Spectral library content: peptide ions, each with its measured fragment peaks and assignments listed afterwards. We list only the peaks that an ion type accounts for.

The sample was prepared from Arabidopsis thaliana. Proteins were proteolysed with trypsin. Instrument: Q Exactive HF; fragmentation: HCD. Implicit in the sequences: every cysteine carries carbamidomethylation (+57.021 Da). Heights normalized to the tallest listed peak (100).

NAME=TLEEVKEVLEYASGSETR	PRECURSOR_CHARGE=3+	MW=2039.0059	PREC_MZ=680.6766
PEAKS
102.055 = 6 [imm. E]
136.076 = 92 [imm. Y]
175.119 = 5 [y1]
187.144 = 86 [a2]
207.113 = 37 [internal YA-CO]
215.139 = 40 [b2]
235.107 = 16 [internal YA]
243.134 = 19 [internal LE]
259.093 = 6 [internal EE]
276.166 = 18 [y2]
344.180 = 6 [b3]
358.158 = 3 [internal EEV]
473.224 = 14 [b4]
492.238 = 6 [y4]
549.264 = 51 [y5]
572.293 = 6 [b5]
585.810 = 4 [b10++]
636.294 = 100 [y6]
707.332 = 55 [y7]
829.431 = 10 [b7]
852.377 = 4 [y8-H2O]
870.397 = 29 [y8]
913.450 = 6 [y16++]
928.490 = 14 [b8]
999.439 = 17 [y9]
1112.524 = 5 [y10]
1170.623 = 27 [b10]
ID confidence: confident, 99%

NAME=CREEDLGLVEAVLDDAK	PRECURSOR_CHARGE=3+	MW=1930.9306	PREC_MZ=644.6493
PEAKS
102.055 = 7 [imm. E]
129.103 = 28 [y1-H2O]
130.086 = 5 [y1-NH3]
143.118 = 8 [internal LG-CO]
147.112 = 14 [y1]
171.112 = 5 [internal LG]
185.164 = 8 [internal LV-CO]
201.124 = 27 [y2-NH3]
213.160 = 6 [internal LV]
218.149 = 19 [y2]
229.118 = 34 [internal DL]
300.156 = 15 [internal VEA]
302.099 = 33 [internal DDA]
333.177 = 21 [y3]
344.144 = 5 [internal LDD]
430.684 = 8 [b7++]
448.203 = 35 [y4]
487.225 = 21 [b8++]
536.760 = 15 [b9++]
561.287 = 64 [y5]
601.272 = 8 [b10++]
660.356 = 47 [y6]
690.250 = 28 [b5]
731.392 = 64 [y7]
803.332 = 5 [b6]
842.428 = 16 [y8-H2O]
945.445 = 22 [a8]
959.502 = 38 [y9]
973.438 = 100 [b8]
1072.518 = 19 [b9]
ID confidence: confident, 99%

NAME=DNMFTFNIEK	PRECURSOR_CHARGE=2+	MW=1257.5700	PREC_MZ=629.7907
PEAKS
102.056 = 6 [imm. E]
104.054 = 6 [imm. M]
120.081 = 46 [imm. F]
129.102 = 49 [y1-H2O]
130.087 = 11 [y1-NH3]
147.113 = 30 [y1]
202.082 = 6 [a2]
230.077 = 100 [b2]
258.144 = 6 [y2-H2O]
344.090 = 23 [b3-NH3]
361.117 = 10 [b3]
389.239 = 9 [y3]
503.277 = 11 [y4]
650.347 = 13 [y5]
751.396 = 54 [y6]
898.457 = 44 [y7]
1029.511 = 12 [y8]
ID confidence: confident, 99%